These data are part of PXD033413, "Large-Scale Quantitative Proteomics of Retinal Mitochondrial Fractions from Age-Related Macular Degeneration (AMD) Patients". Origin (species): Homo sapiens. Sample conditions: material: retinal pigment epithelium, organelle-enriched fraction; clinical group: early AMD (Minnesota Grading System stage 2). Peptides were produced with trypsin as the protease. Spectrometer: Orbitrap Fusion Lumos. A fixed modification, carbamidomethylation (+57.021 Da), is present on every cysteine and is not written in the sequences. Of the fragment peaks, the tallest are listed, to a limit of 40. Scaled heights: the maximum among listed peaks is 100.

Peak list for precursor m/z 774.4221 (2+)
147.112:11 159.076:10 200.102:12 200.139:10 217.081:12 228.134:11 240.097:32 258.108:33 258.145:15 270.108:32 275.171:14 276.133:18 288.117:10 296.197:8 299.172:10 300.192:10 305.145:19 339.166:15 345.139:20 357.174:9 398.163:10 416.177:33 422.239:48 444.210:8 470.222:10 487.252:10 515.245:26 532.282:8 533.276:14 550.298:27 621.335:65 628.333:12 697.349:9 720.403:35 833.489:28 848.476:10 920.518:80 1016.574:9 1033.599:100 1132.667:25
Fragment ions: 147.112: y1, 275.171: y2, 422.239: y3, 550.298: y4, 621.335: y5, 720.403: y6, 833.489: y7, 920.518: y8, 1033.599: y9, 1132.667: y10, 159.076: b2, 288.117: b3, 416.177: b4, 515.245: b5, 628.333: b6, 258.145: y2-NH3, 533.276: y4-NH3, 1016.574: y9-NH3, 270.108: b3-H2O, 398.163: b4-H2O, 697.349: b7-H2O, 487.252: a5, 200.102: internal AQ, 200.139: internal QV-CO, 217.081: internal SE, 228.134: internal QV, 240.097: internal EQ-H2O, 258.108: internal EQ, 276.133: internal QF, 299.172: internal VAQ, 300.192: internal VLS, 339.166: internal EQV-H2O, 345.139: internal SEQ, 357.174: internal EQV, 444.210: internal SEQV
First choice: ASEQVLSLVAQFQK (0.99)
Modifications: none
Chemical formula: C69H114N18O22
Mass error: -3.8 ppm
Bond coverage: 12 of 13
Protein: Malonyl-CoA decarboxylase, mitochondrial (MLYCD, O95822)
Location: 476-489
Organism: Homo sapiens
Observed mass: 1546.830 Da
Residues the ladder does not order: A1-S2